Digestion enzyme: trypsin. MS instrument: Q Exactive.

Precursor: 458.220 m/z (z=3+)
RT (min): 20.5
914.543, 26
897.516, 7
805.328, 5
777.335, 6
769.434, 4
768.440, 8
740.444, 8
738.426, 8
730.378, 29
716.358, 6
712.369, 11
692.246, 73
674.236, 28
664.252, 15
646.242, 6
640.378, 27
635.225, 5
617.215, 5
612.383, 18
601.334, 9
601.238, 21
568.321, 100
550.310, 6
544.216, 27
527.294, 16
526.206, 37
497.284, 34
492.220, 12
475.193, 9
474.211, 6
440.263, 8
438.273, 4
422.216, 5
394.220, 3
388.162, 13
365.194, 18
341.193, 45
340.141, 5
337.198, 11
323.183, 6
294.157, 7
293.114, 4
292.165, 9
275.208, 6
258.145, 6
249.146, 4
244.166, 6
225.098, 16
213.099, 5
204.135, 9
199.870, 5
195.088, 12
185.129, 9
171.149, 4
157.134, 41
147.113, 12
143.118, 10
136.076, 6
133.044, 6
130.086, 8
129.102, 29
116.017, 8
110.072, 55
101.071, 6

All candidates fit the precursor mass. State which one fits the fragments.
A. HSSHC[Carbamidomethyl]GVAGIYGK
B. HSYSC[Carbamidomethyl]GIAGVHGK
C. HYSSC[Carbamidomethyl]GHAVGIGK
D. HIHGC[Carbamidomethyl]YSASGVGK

Choice B, HSYSC[Carbamidomethyl]GIAGVHGK.

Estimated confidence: 0.99
Assignments: immonium H at 110.072 | y1-H2O at 129.102 | y1-NH3 at 130.086 | immonium C(cam) at 133.044 | immonium Y at 136.076 | y1 at 147.113 | internal IA-CO at 157.134 | internal IA at 185.129 | internal HG at 195.088 | y2 at 204.135 | b2 at 225.098 | y5++ at 249.146 | internal GVH at 294.157 | y3-H2O at 323.183 | y3 at 341.193 | internal AGVH at 365.194 | b3 at 388.162 | y4 at 440.263 | b4 at 475.193 | y5 at 497.284 | y6 at 568.321 | b5-H2O at 617.215 | b5 at 635.225 | a6 at 664.252 | b6-H2O at 674.236 | b6 at 692.246 | y8 at 738.426 | a7 at 777.335 | b7 at 805.328